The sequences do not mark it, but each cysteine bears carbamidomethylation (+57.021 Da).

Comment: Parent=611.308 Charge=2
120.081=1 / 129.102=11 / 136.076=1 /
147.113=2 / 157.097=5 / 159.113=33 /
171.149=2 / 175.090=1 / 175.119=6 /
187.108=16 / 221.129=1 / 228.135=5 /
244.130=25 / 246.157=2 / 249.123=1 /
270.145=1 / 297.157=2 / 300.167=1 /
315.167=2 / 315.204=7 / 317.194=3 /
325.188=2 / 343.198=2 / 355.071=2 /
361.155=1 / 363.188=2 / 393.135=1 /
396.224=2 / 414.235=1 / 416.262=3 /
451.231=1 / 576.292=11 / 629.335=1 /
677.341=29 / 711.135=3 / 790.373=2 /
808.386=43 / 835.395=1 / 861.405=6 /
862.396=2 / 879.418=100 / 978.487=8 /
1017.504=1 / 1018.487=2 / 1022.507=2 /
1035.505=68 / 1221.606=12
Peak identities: y1 +R (175.119); y2 +A (246.157); y3 +A (317.194); y4 +V (416.262); y5 +C (576.292); y6 +T (677.341); y7 +M (808.386); y8 +A (879.418); y9 +V (978.487); y10 +G (1035.505); b2 +SV (187.108); b3 +G (244.130); b4 +V (343.198); b5 +A (414.235); y3-NH3 (300.167); y7-H2O (790.373); y8-H2O (861.405); y8-NH3 (862.396); y10-H2O (1017.504); y10-NH3 (1018.487); b4-H2O (325.188); b5-H2O (396.224); a2 (159.113); a4 (315.204); precursor (1221.606); int(VG-CO) (129.102); int(VG) (157.097); int(GVA) (228.135); int(TCV) (361.155)
What it could be:
* SVGVAMTCVAAR	0.99
Chemical formula: C49H88N16O16S2
Backbone bonds with an ion: 10 of 11
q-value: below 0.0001
Precursor neutral mass: 1220.601 Da
Order not fixed by the main ion series: S1-V2

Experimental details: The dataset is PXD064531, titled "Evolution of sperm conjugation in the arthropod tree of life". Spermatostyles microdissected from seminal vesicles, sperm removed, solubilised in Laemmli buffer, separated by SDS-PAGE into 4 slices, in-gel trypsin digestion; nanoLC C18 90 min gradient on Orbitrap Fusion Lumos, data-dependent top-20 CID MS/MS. Proteins were digested with trypsin. Data acquired on Orbitrap Fusion Lumos.